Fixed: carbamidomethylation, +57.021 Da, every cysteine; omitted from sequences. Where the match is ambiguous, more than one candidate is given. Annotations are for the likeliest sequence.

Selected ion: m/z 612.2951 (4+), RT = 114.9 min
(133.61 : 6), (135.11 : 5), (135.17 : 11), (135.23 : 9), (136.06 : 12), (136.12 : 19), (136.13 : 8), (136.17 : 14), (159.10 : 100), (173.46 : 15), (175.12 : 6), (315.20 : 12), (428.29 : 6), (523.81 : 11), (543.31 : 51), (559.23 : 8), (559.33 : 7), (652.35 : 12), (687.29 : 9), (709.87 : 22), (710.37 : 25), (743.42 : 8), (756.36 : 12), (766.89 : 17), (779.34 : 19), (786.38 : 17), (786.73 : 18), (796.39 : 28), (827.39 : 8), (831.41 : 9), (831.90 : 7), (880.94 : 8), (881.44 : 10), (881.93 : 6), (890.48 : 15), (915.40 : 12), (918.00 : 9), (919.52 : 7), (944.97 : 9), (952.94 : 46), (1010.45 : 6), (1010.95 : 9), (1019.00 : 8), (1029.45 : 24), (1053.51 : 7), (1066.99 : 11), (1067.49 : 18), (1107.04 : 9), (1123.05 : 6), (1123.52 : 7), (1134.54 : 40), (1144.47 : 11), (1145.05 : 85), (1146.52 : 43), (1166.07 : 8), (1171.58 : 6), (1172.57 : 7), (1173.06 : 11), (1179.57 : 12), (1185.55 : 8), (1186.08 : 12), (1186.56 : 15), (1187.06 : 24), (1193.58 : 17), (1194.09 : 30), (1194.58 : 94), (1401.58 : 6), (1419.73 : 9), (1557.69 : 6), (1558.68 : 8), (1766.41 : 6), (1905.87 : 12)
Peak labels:
y1+	175.12
y4+	559.33
z1+	159.10
z2+	315.20
z3+	428.29
z4+	543.31
z6+	743.42
z7+	890.48
z8++	523.81
z10++	652.35
z11++	709.87
z12++	766.89
z13++	831.41
z14++	880.94
z15++	944.97
z18+++	756.36
c4+	559.23
c5+	687.29
c7+	915.40
c8+	1029.45
c9+	1144.47
c11+	1401.58
c12+	1557.69
c12++	779.34
c15++	952.94
c16++	1010.45
c17++	1066.99
c18++	1145.05
z11+H+	1419.73
z11++ isotope	710.37
z14++ isotope	881.44
c16++ isotope	1010.95
c17++ isotope	1067.49
c12+ isotope	1558.68
Call: YACFQVENDQERFLSDLRR
Est. probability: 99%
Formula: C105H160N32O34S
Precursor error: +0.7 ppm
Intensity explained: 52%
Cleavages seen: 14 of 18

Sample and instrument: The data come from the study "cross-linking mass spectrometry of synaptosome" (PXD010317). Organism of origin: Mus musculus. The sample: run type: fraction series; strain: C57BL/6; material: hippocampus; extract: synaptosome fraction; treatment: DSSO cross-linking; fraction: SCX fraction 19. Cleavage enzyme: trypsin. Recorded with ETD fragmentation (instrument: LTQ Orbitrap Elite).